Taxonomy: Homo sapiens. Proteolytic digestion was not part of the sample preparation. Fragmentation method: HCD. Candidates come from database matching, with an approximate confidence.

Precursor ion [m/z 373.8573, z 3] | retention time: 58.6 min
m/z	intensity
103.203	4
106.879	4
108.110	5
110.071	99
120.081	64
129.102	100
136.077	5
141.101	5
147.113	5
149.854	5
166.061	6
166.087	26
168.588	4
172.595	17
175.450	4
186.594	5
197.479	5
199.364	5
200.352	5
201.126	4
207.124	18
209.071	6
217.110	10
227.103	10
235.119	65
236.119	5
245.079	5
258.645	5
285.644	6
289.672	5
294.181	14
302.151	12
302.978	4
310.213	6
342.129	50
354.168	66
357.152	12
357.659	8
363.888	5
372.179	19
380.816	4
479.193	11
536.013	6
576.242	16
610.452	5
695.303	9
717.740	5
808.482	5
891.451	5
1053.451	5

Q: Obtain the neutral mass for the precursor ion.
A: It comes to 1118.550 Da, via (m/z − 1.00728) × 3.

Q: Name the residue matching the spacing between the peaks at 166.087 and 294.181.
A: That is a gap of 128.094, so it matches lysine (K) (residue mass 128.095).

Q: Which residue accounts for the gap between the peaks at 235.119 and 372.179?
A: The distance between the peaks is 137.060, which fits the residue mass of histidine (H), 137.059.

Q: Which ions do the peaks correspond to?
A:
m/z 166.087: y(1) +F
m/z 294.181: y(2) +K
m/z 235.119: b(2) +HP
m/z 372.179: b(3) +H
m/z 186.594: b(3)++
m/z 357.152: b(6)++ +PED
m/z 217.110: b(2)-H2O
m/z 354.168: b(3)-H2O
m/z 207.124: a(2)
m/z 227.103: int(PE)
m/z 245.079: int(ED)
m/z 342.129: int(PED)
m/z 576.242: int(PHPED)
m/z 110.071: immonium H
m/z 120.081: immonium F

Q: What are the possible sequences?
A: HPHPEDIKF
Conf.: secure

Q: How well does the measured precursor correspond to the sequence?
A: Error in ppm: -0.7 (calculated m/z 373.8576).

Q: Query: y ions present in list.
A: y1 and y2.

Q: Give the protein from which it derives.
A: Caspase recruitment domain-containing protein 8 (CARD8, Q9Y2G2), residues 324 to 332.